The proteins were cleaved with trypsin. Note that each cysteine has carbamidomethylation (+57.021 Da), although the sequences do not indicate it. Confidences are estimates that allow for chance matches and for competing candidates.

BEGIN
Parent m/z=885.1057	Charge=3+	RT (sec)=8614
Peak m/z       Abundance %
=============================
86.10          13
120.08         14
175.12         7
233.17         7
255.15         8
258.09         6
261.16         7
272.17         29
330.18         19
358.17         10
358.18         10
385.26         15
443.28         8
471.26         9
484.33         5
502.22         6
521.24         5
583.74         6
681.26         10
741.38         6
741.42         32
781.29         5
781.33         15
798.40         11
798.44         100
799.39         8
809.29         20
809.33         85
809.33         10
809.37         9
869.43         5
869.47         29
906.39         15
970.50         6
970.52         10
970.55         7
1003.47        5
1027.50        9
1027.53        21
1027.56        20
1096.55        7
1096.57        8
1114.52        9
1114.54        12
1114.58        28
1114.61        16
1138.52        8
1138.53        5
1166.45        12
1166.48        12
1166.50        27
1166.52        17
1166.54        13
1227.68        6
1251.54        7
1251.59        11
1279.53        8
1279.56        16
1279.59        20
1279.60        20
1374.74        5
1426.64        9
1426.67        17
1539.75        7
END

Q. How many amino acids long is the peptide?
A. Its length is 23 residues.

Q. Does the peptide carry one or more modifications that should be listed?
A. Nope.

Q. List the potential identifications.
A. RGCFCQPPYIFLSGTAGPCVLPR - almost certain

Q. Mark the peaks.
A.
ion	m/z
y7+	798.44
b6+	809.33
y6+	741.42
y2+	272.17
y8+	869.47
y11+	1114.58
y10+	1027.53
b10+	1279.56
a6+	781.33
b7+	906.39
y3+	385.26
immonium F	120.08
immonium L/I	86.10
b9+	1166.48
a10+	1251.59
y9+	970.52
internal PPY	358.18
b5+	681.26
internal PPYI	471.26
b11+	1426.64
y2-NH3+	255.15
y11-H2O+	1096.55
y1+	175.12
internal IF	261.16
internal IF-CO	233.17
b12+	1539.75
b9++	583.74
internal PC	258.09
y12+	1227.68
b8++	502.22
b4+	521.24
b8+	1003.47
y13+	1374.74
y4+	484.33

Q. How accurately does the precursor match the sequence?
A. The theoretical m/z is 885.0994, which gives an error of +7.1 ppm.